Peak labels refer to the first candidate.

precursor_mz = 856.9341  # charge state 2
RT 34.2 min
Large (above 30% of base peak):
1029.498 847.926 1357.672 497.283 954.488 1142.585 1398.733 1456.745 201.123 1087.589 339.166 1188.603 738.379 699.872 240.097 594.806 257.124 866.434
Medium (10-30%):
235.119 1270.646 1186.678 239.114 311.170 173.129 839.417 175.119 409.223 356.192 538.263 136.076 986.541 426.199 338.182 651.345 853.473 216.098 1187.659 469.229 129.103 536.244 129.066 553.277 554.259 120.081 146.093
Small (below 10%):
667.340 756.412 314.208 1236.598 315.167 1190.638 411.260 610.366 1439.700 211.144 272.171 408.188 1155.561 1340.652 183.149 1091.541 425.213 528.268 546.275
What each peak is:
120.08 immonium F
136.08 immonium Y
173.13 internal SI-CO
175.12 y1
201.12 internal SI
216.10 internal SQ
239.11 b2-H2O
240.10 b2-NH3
257.12 b2
315.17 internal QVS
338.18 b3-H2O
339.17 b3-NH3
356.19 b3
409.22 y3
425.21 b4-H2O
426.20 b4-NH3
538.26 y4
553.28 b5-H2O
554.26 b5-NH3
651.35 y5
667.34 b6-NH3
738.38 y6
847.93 prec-H2O²⁺
866.43 y7
1029.50 y8
1142.59 y9
1270.65 y10
1340.65 y11-NH3
1357.67 y11
1439.70 y12-NH3
1456.75 y12
Call: QQVSQIYQSIEFSR, very strong
Precursor mass error: +0.4 ppm | Share of listed intensity explained: 59% | Cleavages seen: 11 of 13 | Measured neutral mass: 1711.854 Da

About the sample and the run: Taxonomy: Homo sapiens. The sample: run type: fraction series; strain: Hep3B; material: cells; health: hepatocellular carcinoma; method: Q Exactive, data-dependent LC-MS/MS; fraction: fraction 7. The fragmentation method was HCD.